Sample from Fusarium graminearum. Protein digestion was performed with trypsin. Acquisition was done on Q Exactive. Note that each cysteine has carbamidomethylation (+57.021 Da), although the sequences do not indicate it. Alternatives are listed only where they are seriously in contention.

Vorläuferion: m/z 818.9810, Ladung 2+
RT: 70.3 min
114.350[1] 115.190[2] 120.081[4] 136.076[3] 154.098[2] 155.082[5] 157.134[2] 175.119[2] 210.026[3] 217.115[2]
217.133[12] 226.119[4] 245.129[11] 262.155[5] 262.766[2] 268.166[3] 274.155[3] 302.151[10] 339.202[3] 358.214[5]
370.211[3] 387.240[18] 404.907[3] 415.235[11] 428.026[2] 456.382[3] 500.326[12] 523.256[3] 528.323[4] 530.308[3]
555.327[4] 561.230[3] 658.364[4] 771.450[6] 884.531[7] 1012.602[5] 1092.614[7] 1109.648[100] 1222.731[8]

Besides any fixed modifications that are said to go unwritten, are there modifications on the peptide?
No.

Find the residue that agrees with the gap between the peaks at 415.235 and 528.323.
The distance between the peaks is 113.088, which fits the residue mass of leucine or isoleucine (L/I), 113.084.

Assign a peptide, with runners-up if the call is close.
LGPFLPQLLQAVANR
Confidence: 99%
Next best: none

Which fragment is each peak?
- 175.119: y1+
- 530.308: y5+
- 658.364: y6+
- 771.450: y7+
- 884.531: y8+
- 1012.602: y9+
- 1109.648: y10+
- 555.327: y10++
- 1222.731: y11+
- 268.166: b3+
- 415.235: b4+
- 528.323: b5+
- 1092.614: y10-NH3+
- 387.240: a4+
- 500.326: a5+
- 155.082: internal GP
- 217.133: internal PF-CO
- 226.119: internal PQ
- 245.129: internal PF
- 302.151: internal GPF
- 339.202: internal LPQ
- 358.214: internal PFL
- 370.211: internal QAVA
- 120.081: imm. F

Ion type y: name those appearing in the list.
y1, y5, y6, y7, y8, y9, y10 and y11.

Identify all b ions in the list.
b3, b4 and b5.

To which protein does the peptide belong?
Importin N-terminal domain-containing protein (FUG_LOCUS337089, A0A679P252, Gibberella zeae), residues 777 to 791.

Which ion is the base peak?
That peak, m/z 1109.648, is y10+: the last 10 residues (PQLLQAVANR), charge 1+.